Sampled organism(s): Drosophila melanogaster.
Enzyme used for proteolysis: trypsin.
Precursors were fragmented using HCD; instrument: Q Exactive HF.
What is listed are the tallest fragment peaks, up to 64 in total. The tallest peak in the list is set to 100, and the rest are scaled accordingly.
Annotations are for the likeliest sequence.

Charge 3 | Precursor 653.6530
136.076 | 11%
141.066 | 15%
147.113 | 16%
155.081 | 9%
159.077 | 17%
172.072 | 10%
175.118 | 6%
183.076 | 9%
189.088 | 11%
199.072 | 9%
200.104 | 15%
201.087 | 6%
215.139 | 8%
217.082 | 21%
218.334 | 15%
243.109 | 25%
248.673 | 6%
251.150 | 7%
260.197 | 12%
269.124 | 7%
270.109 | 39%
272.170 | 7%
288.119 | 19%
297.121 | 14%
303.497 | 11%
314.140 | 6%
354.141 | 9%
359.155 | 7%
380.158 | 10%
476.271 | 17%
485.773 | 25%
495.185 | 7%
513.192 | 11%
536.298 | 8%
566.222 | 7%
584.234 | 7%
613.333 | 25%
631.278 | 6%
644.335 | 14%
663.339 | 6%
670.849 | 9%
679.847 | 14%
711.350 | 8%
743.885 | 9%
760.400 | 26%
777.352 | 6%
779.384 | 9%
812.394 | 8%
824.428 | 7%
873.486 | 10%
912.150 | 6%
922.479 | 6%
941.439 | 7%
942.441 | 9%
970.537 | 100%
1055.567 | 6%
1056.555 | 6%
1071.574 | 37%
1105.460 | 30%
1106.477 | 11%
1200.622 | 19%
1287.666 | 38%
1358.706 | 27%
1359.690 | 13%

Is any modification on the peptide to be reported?
No, nothing to report.

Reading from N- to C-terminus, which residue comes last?
It is lysine (K).

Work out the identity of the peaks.
y1 147.113, y2 260.197, y4 476.271, y5 613.333, y6 760.400, y7 873.486, y8 970.537, y8(2+) 485.773, y9 1071.574, y9(2+) 536.298, y10 1200.622, y11 1287.666, y11(2+) 644.335, y12 1358.706, y12(2+) 679.847, y14(2+) 743.885, b2 159.077, b3 288.119, b4 359.155, y12-H2O(2+) 670.849, b2-H2O 141.066, b3-H2O 270.109, b6-NH3 513.192, b7-NH3 584.234, b16-NH3(2+) 777.352, int NG 172.072, int EA-H2O 183.076, int SE-CO 189.088, int SE-H2O 199.072, int GAA 200.104, int EA 201.087, int SE 217.082, int ANG 243.109, int HSE 354.141, int PLFHSE 711.350

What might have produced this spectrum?
ASEANGAASETPLFHSELK
Conf.: near certain

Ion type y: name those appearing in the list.
y1, y2, y4, y5, y6, y7, y8, y9, y10, y11, y12 and y14.

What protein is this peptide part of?
Eukaryotic translation initiation factor 2D (eIF2D, Q9NG60), residues 355 to 373.